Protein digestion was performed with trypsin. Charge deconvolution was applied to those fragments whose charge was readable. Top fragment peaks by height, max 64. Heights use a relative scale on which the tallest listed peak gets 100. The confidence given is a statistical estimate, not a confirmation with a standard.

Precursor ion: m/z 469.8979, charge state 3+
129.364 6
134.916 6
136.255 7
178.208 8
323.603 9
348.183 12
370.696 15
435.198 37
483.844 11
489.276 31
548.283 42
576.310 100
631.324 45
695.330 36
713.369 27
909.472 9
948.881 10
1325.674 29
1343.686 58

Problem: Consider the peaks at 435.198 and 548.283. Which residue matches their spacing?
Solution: Gap 113.085: leucine or isoleucine (L/I), residue mass 113.084.

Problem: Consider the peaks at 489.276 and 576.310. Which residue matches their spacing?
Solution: A difference of 87.034 is observed; it matches serine (S), residue mass 87.032.

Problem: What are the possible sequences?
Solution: RYDLM(+15.99)HSVNTR
How sure: 99%

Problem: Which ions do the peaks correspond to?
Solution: 348.183: y6-H2O++, 435.198: b3, 489.276: y4, 548.283: b4, 576.310: y5, 631.324: b5-CH4SO, 713.369: y6